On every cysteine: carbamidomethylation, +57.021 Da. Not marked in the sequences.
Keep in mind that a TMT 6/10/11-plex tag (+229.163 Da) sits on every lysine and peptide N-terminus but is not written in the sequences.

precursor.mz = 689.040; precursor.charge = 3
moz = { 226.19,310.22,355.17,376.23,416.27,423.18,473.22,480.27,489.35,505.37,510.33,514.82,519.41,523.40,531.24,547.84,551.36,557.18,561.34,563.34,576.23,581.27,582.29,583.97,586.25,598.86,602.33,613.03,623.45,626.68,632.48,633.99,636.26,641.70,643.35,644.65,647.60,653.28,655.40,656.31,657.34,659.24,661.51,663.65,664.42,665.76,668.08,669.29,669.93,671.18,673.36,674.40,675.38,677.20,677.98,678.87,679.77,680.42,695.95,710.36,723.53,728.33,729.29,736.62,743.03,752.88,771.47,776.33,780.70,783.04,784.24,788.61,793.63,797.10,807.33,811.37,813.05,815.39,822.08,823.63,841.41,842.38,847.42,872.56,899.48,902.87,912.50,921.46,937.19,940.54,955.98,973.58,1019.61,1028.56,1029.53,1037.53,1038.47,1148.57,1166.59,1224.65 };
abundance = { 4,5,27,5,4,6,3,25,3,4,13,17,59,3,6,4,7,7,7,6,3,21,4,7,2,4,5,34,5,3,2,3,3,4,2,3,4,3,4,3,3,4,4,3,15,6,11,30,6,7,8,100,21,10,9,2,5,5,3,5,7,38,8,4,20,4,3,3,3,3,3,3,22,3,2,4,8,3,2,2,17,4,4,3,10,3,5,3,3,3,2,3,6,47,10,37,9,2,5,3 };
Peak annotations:
y3 +TM[Oxidation]R: 423.18
y4 +G: 480.27
y5 +T: 581.27
y6 +F: 728.33
y7 +L: 841.41
y8 +V: 940.54
y9 +P: 1037.53
y9^2: 519.41
y10 +E: 1166.59
y13^2 +IPQ: 752.88
b3 +MSI: 561.34
b4 +I: 674.40
b5 +P: 771.47
b6 +Q: 899.48
b7 +E: 1028.56
b7^2: 514.82
b9 +PV: 1224.65
b9^2: 613.03
b10^2 +L: 669.29
b11^2 +F: 743.03
b12^2 +T: 793.63
y6-H2O: 710.36
y9-H2O^2: 510.33
b13-H2O^2: 813.05
y5 M+1: 582.29
b4 M+1: 675.38
y6 M+1: 729.29
y7 M+1: 842.38
b7 M+1: 1029.53
y9 M+1: 1038.47
Best candidate: MSIIPQEPVLFTGTM[Oxidation]R
Posterior probability: 99%
Formula: C89[13C]4H154N21[15N]O26S2
Matched intensity: 65%
Cleavages seen: 11 of 15
Source protein: ATP-binding cassette sub-family C member 4 (ABCC4, O15439)
Organism: Homo sapiens
Order not shown by the fragments: M1-I3, T14-R16

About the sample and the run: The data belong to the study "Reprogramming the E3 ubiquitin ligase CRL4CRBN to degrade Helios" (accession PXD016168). The biological source of the sample is Homo sapiens. Conditions of this sample: run type: fraction series; strain: Jurkat; material: cells; health: T-cell acute lymphoblastic leukemia cell line; time: 4 hours; tmt channels: vehicle (DMSO) x3, ALV1 1 µM, ALV2 1 µM; fraction: 3. The enzyme used for digestion was trypsin. Recorded with CID fragmentation (instrument: Orbitrap Fusion Lumos). Fragment tolerance: 0.5 m/z.